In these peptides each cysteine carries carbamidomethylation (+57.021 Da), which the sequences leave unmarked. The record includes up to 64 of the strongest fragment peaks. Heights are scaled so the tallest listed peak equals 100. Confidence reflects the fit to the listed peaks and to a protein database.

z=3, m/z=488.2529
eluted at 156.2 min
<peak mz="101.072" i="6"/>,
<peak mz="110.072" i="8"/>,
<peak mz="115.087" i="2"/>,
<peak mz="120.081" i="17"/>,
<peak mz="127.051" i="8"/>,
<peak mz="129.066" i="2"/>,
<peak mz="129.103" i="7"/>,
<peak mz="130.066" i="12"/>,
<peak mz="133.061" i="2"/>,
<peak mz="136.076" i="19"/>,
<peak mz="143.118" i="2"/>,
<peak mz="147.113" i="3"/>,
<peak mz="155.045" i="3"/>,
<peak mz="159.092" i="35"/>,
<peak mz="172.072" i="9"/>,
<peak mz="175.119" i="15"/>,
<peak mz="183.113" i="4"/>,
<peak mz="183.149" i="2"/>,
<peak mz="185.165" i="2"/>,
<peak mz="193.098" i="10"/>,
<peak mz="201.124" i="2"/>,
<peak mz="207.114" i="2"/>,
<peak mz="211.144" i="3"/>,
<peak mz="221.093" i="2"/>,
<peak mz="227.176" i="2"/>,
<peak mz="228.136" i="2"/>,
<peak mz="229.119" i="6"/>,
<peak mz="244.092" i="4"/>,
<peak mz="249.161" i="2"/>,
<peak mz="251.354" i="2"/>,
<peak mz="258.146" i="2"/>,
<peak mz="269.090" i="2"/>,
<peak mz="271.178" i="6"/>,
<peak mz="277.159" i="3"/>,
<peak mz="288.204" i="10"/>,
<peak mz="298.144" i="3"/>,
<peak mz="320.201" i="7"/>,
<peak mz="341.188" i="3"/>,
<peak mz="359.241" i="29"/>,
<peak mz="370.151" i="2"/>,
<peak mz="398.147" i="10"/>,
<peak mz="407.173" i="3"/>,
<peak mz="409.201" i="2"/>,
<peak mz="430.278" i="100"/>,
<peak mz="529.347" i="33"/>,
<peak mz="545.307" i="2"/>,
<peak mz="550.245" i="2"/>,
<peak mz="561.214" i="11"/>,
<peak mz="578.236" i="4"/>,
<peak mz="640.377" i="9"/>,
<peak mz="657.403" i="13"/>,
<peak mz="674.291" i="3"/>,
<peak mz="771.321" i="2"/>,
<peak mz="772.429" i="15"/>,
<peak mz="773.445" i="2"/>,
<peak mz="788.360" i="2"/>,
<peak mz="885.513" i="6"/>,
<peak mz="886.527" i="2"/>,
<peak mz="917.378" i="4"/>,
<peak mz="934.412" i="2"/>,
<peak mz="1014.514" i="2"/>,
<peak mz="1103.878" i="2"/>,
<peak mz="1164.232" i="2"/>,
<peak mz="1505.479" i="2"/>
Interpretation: GNWGYLDQVAALR, 99%
PTMs: none
Chemical formula: C66H99N19O19
Calculated mass: 1461.7365 Da
Precursor error: +0.3 ppm
Matched intensity: 75%
Backbone bonds with an ion: 9 of 12
Stretches of unproven order: G1-N2, W3-Y5
Fragment assignments: 101.072 Q immonium | 136.076 Y immonium | 155.045 b2-NH3 | 159.092 W immonium | 172.072 b2 | 175.119 y1 | 193.098 internal GY-CO | 201.124 internal LD-CO | 221.093 internal GY | 228.136 internal QV | 229.119 internal LD | 244.092 internal DQ | 271.178 y2-NH3 | 288.204 y2 | 359.241 y3 | 398.147 b4-NH3 | 407.173 internal WGY | 430.278 y4 | 529.347 y5 | 550.245 a5 | 561.214 b5-NH3 | 578.236 b5 | 640.377 y6-NH3 | 657.403 y6 | 674.291 b6-NH3 | 772.429 y7 | 885.513 y8 | 917.378 b8-NH3 | 934.412 b8

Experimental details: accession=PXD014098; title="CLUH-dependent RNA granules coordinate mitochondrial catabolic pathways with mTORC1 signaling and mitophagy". This sample is of Mus musculus origin. The sample: material: primary hepatocytes; genotype: liver-specific Cluh knockout. Protein cleavage by trypsin. Setup: Q Exactive, HCD.